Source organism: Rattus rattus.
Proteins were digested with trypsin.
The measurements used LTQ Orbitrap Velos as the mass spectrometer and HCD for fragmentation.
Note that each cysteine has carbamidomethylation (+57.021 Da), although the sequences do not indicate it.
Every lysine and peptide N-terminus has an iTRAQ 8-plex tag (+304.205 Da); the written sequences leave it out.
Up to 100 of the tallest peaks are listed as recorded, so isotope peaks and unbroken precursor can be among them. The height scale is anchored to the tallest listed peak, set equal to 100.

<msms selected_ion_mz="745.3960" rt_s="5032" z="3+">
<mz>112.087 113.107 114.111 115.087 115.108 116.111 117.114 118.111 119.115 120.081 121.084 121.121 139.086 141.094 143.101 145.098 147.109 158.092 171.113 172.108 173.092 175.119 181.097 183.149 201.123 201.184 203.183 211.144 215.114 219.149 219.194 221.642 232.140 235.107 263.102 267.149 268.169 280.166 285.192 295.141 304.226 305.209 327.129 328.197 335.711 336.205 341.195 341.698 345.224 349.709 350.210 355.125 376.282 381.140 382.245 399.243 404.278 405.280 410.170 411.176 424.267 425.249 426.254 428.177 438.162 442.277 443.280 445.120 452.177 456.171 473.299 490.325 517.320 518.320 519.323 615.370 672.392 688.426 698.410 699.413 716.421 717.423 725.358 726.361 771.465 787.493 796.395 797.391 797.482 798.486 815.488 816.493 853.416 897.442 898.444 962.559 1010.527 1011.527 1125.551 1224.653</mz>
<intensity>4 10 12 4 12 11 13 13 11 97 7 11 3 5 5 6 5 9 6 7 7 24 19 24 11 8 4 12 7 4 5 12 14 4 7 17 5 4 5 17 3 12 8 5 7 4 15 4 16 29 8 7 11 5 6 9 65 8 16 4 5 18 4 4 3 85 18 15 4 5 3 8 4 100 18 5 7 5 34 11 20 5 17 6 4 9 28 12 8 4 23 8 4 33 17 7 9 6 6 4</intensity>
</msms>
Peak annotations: 518.320 b2, 442.277 y4, 404.278 b1, 698.410 b4-H2O, 897.442 y9, 796.395 y8, 175.119 y1, 183.149 int PL-CO, 815.488 b5, 716.421 b4, 425.249 y4-NH3, 443.280 y4 iso1, 519.323 b2 iso1, 295.141 int FF, 267.149 int FF-CO, 725.358 y7, 898.444 y9 iso1, 345.224 y3, 410.170 int FFD, 232.140 y2, 118.111 reporter ion, 117.114 reporter ion, 221.642 y4++, 305.209 cleaved tag, 115.108 reporter ion, 114.111 reporter ion, 211.144 int PL, 797.391 y8 iso1, 119.115 reporter ion, 121.121 reporter ion, 116.111 reporter ion, 376.282 a1, 201.123 int TV, 699.413 b4-H2O iso1, 113.107 reporter ion, 787.493 a5, 158.092 y1-NH3, 1010.527 y10, 816.493 b5 iso1, 490.325 a2, 327.129 int TAD[-18.0106]G, 405.280 b1 iso1, 797.482 b5-H2O, 263.102 int FD, 962.559 b6, 173.092 int TA, 355.125 int AD[-18.0106]GE, 215.114 y2-NH3, 726.361 y7 iso1, 145.098 int TA-CO, 1125.551 y11, 171.113 int LG, 1011.527 y10 iso1, 717.423 b4 iso1, 381.140 int D[-18.0106]GEP, 328.197 y3-NH3, 424.267 y4-H2O, 615.370 b3, 688.426 a4, 268.169 int PLG, 426.254 y4-NH3 iso1, 235.107 int FD-CO, 1224.653 b8, 798.486 b5-H2O iso1, 112.087 immonium R-NH3, 411.176 int FFD iso1
Peptide: VNPTVFFDITAD[-18.0106]GEPLGR
Match probability: 55%
Other possibilities: VNPTVFFDITADGE[-18.0106]PLGR, 35%
Same sequence; the site is what is uncertain.
Neutral mass: 2233.166 Da